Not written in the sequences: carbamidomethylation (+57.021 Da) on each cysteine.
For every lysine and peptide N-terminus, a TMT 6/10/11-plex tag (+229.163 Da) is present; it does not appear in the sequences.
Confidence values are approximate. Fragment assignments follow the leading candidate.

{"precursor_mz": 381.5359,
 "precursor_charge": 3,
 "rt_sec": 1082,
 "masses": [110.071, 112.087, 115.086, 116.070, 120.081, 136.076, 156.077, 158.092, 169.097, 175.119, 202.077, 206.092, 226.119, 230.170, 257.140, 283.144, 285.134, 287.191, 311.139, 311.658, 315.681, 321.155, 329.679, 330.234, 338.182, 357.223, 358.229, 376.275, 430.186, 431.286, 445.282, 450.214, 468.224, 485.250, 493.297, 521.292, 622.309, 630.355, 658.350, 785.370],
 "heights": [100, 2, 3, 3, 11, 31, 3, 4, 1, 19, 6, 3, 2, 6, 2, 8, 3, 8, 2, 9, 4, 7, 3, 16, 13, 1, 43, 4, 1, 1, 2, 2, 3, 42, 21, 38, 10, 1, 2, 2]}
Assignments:
ion	m/z
y1 +R	175.119
y2 +Y	338.182
y3 +F	485.250
y4 +H	622.309
y4++	311.658
y5 +Y	785.370
b1 +G	287.191
b2 +A	358.229
b3 +Y	521.292
b4 +H	658.350
b4++	329.679
y1-NH3	158.092
y2-NH3	321.155
y3-NH3	468.224
a2	330.234
a3	493.297
a4	630.355
int(HF-CO)	257.140
int(FY-CO)	283.144
int(HF)	285.134
int(FY)	311.139
H immonium	110.071
R-NH3 immonium	112.087
F immonium	120.081
Y immonium	136.076
cleaved tag	230.170
Candidate peptides: {"GAYHFYR": "99%"}
Modified residues: only the fixed ones | Elemental formula: C52[13C]4H76N13[15N]O12 | Calculated monoisotopic mass: 1141.5872 Da | Precursor mass error: -1.1 ppm | Share of listed intensity explained: 92% | Bond coverage: 6 of 6 | Order not shown by the fragments: none

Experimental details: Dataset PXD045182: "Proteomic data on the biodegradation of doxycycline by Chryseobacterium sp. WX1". Sample source (organism): Chryseobacterium sp. P567. Protein cleavage by trypsin. The instrument was Orbitrap Exploris 480, and the fragmentation method was HCD.